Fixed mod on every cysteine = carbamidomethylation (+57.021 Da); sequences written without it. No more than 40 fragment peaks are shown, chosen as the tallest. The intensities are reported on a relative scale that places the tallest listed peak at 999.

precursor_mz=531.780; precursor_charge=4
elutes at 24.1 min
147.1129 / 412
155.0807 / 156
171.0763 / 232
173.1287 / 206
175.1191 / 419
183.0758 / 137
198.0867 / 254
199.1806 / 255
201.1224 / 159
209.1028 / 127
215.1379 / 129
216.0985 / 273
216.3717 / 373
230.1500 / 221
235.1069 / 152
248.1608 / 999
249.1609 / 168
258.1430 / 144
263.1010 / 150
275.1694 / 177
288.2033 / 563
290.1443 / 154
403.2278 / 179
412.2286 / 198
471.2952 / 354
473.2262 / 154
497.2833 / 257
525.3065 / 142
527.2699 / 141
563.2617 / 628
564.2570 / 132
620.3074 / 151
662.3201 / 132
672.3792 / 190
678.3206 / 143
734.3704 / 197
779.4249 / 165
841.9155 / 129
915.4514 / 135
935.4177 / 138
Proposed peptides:
* QSLLSQSHAHQQFLRDTK, 90%
Formula: C91H146N30O29
Explained intensity: 28%
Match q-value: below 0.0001
Organism: Bos taurus
Observed mass: 2123.091 Da
Order not fixed by the main ion series: Q1-S2, S5-Q6, S7-D16
Annotated peaks: [(147.1129, "y1 +K"), (248.1608, "y2 +T"), (734.3704, "y12 2+"), (841.9155, "y14 2+ +SQ"), (216.0985, "b2 +QS"), (230.1500, "y2-H2O"), (198.0867, "b2-H2O"), (527.2699, "p-H2O 4+")]

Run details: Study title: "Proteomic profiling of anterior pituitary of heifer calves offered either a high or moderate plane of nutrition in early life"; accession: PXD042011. The sample originates from Bos taurus. Sample details: material: anterior pituitary; time: 21 weeks of age. The protease used was trypsin. The spectra come from Q Exactive HF, and fragmentation was by HCD.